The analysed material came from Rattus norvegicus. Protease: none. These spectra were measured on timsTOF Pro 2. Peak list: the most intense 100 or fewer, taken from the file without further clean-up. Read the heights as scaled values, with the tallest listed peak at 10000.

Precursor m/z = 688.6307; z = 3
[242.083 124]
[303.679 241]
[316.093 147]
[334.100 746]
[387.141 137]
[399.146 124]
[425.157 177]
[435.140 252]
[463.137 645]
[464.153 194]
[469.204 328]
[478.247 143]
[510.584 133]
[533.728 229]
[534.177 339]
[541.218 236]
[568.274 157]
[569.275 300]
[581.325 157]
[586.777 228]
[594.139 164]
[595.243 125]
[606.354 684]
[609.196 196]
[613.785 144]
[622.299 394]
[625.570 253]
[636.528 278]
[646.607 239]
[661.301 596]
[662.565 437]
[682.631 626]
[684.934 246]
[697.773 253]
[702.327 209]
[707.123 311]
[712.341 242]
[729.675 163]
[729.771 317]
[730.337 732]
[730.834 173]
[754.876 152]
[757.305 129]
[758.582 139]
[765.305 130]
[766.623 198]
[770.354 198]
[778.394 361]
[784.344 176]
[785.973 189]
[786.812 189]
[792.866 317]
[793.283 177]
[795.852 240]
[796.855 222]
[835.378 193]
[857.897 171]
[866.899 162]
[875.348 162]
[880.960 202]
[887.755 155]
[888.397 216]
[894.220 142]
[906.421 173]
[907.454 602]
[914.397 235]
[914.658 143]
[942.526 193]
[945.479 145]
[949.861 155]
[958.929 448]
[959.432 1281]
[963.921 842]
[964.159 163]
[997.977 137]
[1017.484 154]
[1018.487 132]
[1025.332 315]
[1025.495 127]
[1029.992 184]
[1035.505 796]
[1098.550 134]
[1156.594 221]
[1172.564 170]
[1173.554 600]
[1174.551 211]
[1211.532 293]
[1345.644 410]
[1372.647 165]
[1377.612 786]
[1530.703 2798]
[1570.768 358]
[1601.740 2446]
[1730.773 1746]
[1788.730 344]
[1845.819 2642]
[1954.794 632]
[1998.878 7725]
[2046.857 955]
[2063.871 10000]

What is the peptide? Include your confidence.
- M[Oxidation]ADEAASEAHQEGDTRTTK, 0.99

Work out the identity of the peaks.
  606.354 y5
  303.679 y5++
  778.394 y7
  907.454 y8
  1035.505 y9
  1172.564 y10
  586.777 y10++
  622.299 y11++
  1372.647 y12
  730.337 y13++
  1530.703 y14
  1601.740 y15
  1730.773 y16
  1845.819 y17
  958.929 y18++
  334.100 b3
  463.137 b4
  534.177 b5
  729.771 b14++
  1017.484 y9-H2O
  613.785 y11-NH3++
  792.866 y15-NH3++
  914.397 y17-H2O++
  316.093 b3-H2O
  399.146 b4-CH4SO
  541.218 b6-CH4SO
  757.305 b8-CH4SO
  682.631 parent-H2O+++
  2063.871 parent
  730.834 y13++ isotope
  1018.487 y9-H2O isotope

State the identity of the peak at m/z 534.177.
m/z 534.177, ion b5, the first 5 residues (MADEA), charge 1+.